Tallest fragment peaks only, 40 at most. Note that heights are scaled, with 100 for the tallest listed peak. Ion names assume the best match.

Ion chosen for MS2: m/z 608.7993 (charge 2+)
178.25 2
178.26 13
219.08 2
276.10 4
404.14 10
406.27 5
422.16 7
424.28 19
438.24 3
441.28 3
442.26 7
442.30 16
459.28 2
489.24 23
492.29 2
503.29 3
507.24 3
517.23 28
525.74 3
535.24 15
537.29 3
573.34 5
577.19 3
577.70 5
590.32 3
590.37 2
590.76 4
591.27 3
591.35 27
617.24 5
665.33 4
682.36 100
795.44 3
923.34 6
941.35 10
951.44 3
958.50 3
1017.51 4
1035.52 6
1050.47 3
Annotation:
* 438.24 = y3 +KQY
* 682.36 = y5 +PF
* 795.44 = y6 +I
* 958.50 = y7 +Y
* 422.16 = b3 +EEY
* 535.24 = b4 +I
* 1035.52 = b8
* 665.33 = y5-NH3
* 404.14 = b3-H2O
* 517.23 = b4-H2O
* 1017.51 = b8-H2O
* 507.24 = a4
Best match: EEYIPFKQY
Posterior probability: 99%
Elemental formula: C59H81N11O17
Calculated monoisotopic mass: 1215.5812 Da
Mass error: +2.3 ppm
Cleavages seen: 5 of 8
Source protein: Glutathione peroxidase 3 (GPX3, P22352)
Protein positions: 51-59
Neutral mass: 1215.584 Da

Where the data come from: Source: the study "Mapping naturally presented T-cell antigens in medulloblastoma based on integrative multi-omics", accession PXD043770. This sample is of Homo sapiens origin. Sample conditions: material: brain tumor tissue; clinical group: medulloblastoma; extract: HLA class I immunoprecipitation (W6/32). The peptides were measured without protease digestion. Setup: Orbitrap Fusion Lumos, CID.